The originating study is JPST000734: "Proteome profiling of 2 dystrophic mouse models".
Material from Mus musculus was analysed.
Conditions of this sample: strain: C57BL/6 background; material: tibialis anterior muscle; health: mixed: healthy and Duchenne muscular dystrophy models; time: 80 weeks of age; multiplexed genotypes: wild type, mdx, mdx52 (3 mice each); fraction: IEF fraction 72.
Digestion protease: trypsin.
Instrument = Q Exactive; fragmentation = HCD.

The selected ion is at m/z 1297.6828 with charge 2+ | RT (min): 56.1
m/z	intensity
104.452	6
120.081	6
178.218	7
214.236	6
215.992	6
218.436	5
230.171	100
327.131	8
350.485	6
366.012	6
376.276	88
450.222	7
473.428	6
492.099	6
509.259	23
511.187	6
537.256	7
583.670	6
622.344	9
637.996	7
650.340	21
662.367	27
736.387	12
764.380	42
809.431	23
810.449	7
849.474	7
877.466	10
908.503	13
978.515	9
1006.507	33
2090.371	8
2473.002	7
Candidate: [TMT6plex]-GM[Dioxidation]SLNLEPDNVGVVVFGNDK[TMT6plex]
ID confidence: 90%
Next best: n/a
Modifications: a TMT 6/10/11-plex tag on the N-terminus, dioxidation on M2 and a TMT 6/10/11-plex tag on K20 | Elemental formula: C107[13C]8H186N26[15N]2O37S | Monoisotopic mass: 2593.3463 Da | Error: +1.8 ppm | Intensity explained: 83% | Cleavages seen: 10 of 19 | Measured neutral mass: 2593.351 Da | Order taken from the database: G1-M2, P8-V14, G17-D19
Fragment ions:
104.452	6	n/a
120.081	6	immonium F
178.218	7	n/a
214.236	6	n/a
215.992	6	n/a
218.436	5	n/a
230.171	100	intact tag
327.131	8	int. PDN
350.485	6	n/a
366.012	6	n/a
376.276	88	y1
450.222	7	b2
473.428	6	n/a
492.099	6	n/a
509.259	23	a3
511.187	6	n/a
537.256	7	b3
583.670	6	n/a
622.344	9	a4
637.996	7	n/a
650.340	21	b4
662.367	27	y4
736.387	12	a5
764.380	42	b5
809.431	23	y5
810.449	7	n/a
849.474	7	a6
877.466	10	b6
908.503	13	y6
978.515	9	a7
1006.507	33	b7
2090.371	8	n/a
2473.002	7	n/a